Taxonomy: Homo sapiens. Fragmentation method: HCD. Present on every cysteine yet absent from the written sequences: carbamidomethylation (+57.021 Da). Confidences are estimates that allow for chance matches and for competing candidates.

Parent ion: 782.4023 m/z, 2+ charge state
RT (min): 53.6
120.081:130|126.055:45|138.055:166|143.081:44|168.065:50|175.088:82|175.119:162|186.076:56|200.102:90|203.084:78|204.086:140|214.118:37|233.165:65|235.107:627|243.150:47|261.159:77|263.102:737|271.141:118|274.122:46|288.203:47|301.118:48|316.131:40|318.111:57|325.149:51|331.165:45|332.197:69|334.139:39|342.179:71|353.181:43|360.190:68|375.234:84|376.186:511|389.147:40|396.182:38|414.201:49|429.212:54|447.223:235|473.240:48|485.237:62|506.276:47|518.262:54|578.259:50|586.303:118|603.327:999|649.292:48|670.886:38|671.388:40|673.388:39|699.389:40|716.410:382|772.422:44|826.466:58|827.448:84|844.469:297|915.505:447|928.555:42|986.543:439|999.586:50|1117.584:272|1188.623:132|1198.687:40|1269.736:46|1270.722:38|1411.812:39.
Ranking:
- N(deam)FLAMAAQLPMSIR (prob. 99%)
Calculated monoisotopic mass: 1562.7949 Da; Bonds covered: 12 of 13; Taxon: Homo sapiens; Order not shown by the fragments: N1-F2
Marked peaks:
y5	603.33
b2	263.10
a2	235.11
b3	376.19
y8	915.51
y9	986.54
y6	716.41
y7	844.47
y10	1117.58
b4	447.22
y1	175.12
y11	1188.62
imm F	120.08
y5-NH3	586.30
int. AAQ	271.14
int. AQ	200.10
y3	375.23
y7-NH3	827.45
int. AM-CO	175.09
int. AM	203.08
int. FL	261.16
int. FLA	332.20
int. FL-CO	233.17
y7-H2O	826.47
b4-H2O	429.21
b5	578.26
y2	288.20
y4	506.28
int. AMA	274.12
int. AA	143.08
y6-NH3	699.39
int. PMS	316.13